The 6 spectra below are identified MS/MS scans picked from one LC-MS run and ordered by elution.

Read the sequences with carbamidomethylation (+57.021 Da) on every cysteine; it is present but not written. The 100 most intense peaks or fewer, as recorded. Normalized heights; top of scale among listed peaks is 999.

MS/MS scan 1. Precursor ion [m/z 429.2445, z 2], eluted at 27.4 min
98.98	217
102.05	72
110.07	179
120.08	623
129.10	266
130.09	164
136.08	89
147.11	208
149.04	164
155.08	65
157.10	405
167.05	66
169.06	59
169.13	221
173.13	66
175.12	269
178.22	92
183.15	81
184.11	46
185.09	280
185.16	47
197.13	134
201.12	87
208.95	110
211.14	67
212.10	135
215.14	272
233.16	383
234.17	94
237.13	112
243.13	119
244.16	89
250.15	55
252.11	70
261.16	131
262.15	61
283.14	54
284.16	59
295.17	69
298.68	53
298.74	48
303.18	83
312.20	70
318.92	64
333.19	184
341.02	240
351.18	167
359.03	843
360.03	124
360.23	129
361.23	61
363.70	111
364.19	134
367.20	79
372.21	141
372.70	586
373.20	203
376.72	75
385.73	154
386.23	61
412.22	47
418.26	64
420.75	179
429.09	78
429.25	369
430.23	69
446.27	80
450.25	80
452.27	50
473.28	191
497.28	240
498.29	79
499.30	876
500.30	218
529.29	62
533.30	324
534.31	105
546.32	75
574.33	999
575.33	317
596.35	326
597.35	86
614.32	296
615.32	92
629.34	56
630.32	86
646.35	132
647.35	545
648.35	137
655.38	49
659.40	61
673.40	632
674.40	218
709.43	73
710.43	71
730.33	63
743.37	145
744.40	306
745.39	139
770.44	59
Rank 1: LPNSIASR
Probability: 0.99
Alternatives: n/a
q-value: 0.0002
Source protein: Tetratricopeptide repeat protein 7A (TTC7A, Q9ULT0)
Residues: 179-186
Neutral mass: 856.474 Da
Peak identities:
372.70: y_7++
647.35: y_6+
429.25: p++
596.35: b_6+
533.30: y_5+
744.40: y_7+
175.12: y_1+
373.20: y_7++ isotope
333.19: y_3+
745.39: y_7+ isotope
648.35: y_6+ isotope
364.19: y_7-NH3++
363.70: y_7-H2O++
534.31: y_5+ isotope
630.32: y_6-NH3+
597.35: b_6+ isotope
183.15: a_2+
446.27: y_4+
211.14: b_2+
262.15: y_2+
629.34: y_6-H2O+
412.22: b_4+

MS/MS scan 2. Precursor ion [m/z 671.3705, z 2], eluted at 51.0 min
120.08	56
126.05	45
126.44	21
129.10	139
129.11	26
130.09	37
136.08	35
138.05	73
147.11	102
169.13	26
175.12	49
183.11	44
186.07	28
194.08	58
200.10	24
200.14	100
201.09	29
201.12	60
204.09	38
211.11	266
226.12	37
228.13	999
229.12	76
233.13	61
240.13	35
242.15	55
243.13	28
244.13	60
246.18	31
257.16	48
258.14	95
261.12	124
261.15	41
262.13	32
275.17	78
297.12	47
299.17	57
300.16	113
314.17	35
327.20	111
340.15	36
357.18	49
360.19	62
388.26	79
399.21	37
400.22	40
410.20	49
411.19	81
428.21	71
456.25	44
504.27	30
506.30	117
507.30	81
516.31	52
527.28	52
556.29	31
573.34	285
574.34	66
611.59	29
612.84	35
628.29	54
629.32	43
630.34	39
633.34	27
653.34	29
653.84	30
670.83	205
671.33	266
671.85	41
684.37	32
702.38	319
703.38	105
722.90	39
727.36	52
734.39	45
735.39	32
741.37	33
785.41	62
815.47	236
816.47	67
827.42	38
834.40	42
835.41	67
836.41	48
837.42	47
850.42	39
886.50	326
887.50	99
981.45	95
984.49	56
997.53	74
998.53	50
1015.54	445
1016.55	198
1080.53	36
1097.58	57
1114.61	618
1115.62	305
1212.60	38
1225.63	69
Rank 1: VQVEAIEGGALQK
Probability: 0.99
Alternatives: n/a
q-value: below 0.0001
Source protein: Nucleotide exchange factor SIL1 (SIL1, Q9H173)
Residues: 260-272
Neutral mass: 1340.726 Da
Peak identities:
228.13: b_2+
1114.61: y_11+
1015.54: y_10+
886.50: y_9+
702.38: y_7+
1115.62: y_11+ isotope
573.34: y_6+
211.11: b_2-NH3+
815.47: y_8+
1016.55: y_10+ isotope
129.10: y_1-H2O+
300.16: internal VEA
327.20: b_3+
703.38: y_7+ isotope
147.11: y_1+
200.14: a_2+
887.50: y_9+ isotope
258.14: y_2-NH3+
388.26: y_3+
275.17: y_2+
229.12: internal VE
997.53: y_10-H2O+
428.21: internal QVEA
1225.63: y_12-NH3+
816.47: y_8+ isotope
574.34: y_6+ isotope
201.12: internal VE-CO
1097.58: y_11-NH3+
299.17: internal GGAL
242.15: internal LQ
527.28: b_5+
516.31: y_5+
998.53: y_10-H2O+ isotope
357.18: internal QVE
257.16: y_2-H2O+
456.25: b_4+
130.09: y_1-NH3+
612.84: y_12-H2O++
314.17: internal EAI
684.37: y_7-H2O+
201.09: internal EA
243.13: internal IE

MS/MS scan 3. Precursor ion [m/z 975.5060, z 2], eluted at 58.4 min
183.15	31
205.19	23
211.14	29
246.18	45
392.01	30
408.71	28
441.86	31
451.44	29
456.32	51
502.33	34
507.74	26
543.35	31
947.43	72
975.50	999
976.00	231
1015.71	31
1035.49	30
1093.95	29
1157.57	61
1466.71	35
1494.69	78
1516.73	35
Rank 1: RSSQGATQMPLYSSPIVK
Probability: 0.90
Alternatives: n/a
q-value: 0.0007
Source protein: Hormone-sensitive lipase (LIPE, Q05469)
Residues: 949-966
Neutral mass: 1948.997 Da
Peak identities:
1494.69: b_14+
947.43: b_9+
1157.57: b_11+
456.32: y_4+
246.18: y_2+
1466.71: a_14+
183.15: internal PL-CO
543.35: y_5+
211.14: internal PL

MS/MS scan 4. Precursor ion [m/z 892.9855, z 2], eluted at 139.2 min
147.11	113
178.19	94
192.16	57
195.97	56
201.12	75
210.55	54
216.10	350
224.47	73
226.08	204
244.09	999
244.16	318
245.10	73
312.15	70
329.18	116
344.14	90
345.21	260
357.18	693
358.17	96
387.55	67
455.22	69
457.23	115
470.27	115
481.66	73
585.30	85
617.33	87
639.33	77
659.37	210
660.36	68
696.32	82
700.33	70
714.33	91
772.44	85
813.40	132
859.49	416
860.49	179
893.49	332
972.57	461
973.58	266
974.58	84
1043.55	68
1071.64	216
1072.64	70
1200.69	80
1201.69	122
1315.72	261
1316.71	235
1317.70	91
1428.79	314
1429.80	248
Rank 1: NEILDEVISLSQVTPK
Probability: 0.99
Alternatives: n/a
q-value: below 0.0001
Source protein: Dynamin-like GTPase OPA1, mitochondrial (OPA1, O60313)
Residues: 599-614
Neutral mass: 1783.956 Da
Peak identities:
244.09: b_2+
357.18: b_3+
972.57: y_9+
859.49: y_8+
216.10: a_2+
244.16: y_2+
1428.79: y_13+
973.58: y_9+ isotope
1315.72: y_12+
345.21: y_3+
1429.80: y_13+ isotope
1316.71: y_12+ isotope
1071.64: y_10+
659.37: y_6+
226.08: b_2-H2O+
860.49: y_8+ isotope
813.40: b_7+
329.18: a_3+
457.23: internal LDEV
470.27: b_4+
147.11: y_1+
714.33: b_6+
344.14: internal DEV
974.58: y_9+ 2nd isotope
696.32: b_6-H2O+
1200.69: y_11+
201.12: internal IS
245.10: b_2+ isotope
1072.64: y_10+ isotope

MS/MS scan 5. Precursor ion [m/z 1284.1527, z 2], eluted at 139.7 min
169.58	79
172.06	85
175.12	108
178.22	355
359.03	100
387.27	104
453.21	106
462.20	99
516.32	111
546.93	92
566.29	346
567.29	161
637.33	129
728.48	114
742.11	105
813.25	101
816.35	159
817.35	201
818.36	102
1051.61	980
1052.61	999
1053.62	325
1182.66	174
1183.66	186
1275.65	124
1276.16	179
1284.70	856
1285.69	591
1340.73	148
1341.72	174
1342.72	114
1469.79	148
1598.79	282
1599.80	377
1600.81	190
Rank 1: QLNNLADSIEEGTMPPELVEVIR
Probability: 0.90
Alternatives: n/a
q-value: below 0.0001
Source protein: Guanine nucleotide-binding protein G(t) subunit alpha-2 (GNAT2, P19087)
Residues: 106-128
Neutral mass: 2566.291 Da
Peak identities:
1052.61: y_9+ isotope
1051.61: y_9+
1599.80: y_14+ isotope
566.29: b_5-NH3+
1053.62: y_9+ 2nd isotope
1598.79: y_14+
1600.81: y_14+ 2nd isotope
1183.66: y_10+ isotope
1276.16: p-NH3++ isotope
1182.66: y_10+
567.29: b_5-NH3+ isotope
1469.79: y_13+
1340.73: y_12+
637.33: b_6-NH3+
1275.65: p-NH3++
728.48: y_6+
516.32: y_4+
175.12: y_1+
453.21: b_4-NH3+
387.27: y_3+

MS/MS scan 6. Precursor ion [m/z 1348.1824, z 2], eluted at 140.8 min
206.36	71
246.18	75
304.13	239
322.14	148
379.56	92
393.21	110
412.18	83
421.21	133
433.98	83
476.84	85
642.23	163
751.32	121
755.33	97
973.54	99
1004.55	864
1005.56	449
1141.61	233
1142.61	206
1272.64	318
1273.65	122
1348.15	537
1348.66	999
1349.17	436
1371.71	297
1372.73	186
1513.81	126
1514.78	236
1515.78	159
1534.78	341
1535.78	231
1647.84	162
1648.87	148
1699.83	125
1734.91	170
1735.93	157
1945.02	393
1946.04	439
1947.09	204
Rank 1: YSAVDTNPLSLYVMHPFWNTIVK
Probability: 0.90
Alternatives: n/a
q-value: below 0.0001
Source protein: Ethanolaminephosphotransferase 1 (SELENOI, Q9C0D9)
Residues: 20-42
Neutral mass: 2694.350 Da
Peak identities:
1004.55: y_8+
1005.56: y_8+ isotope
1945.02: y_16+
1534.78: y_12+
1272.64: y_10+
1371.71: y_11+
304.13: b_3-H2O+
1141.61: y_9+
1535.78: y_12+ isotope
1734.91: y_14+
1647.84: y_13+
322.14: b_3+
421.21: b_4+
1273.65: y_10+ isotope
751.32: b_7+
246.18: y_2+

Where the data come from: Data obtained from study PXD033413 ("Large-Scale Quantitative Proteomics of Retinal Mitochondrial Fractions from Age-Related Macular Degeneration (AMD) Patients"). This sample is of Homo sapiens origin. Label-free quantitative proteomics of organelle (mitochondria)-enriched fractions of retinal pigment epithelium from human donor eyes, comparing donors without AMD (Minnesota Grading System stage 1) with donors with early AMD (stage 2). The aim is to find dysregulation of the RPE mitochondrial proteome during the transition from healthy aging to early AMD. Sample conditions: material: retinal pigment epithelium, organelle-enriched fraction; clinical group: early AMD (Minnesota Grading System stage 2). Digestion: trypsin. The peptides were measured on Orbitrap Fusion Lumos.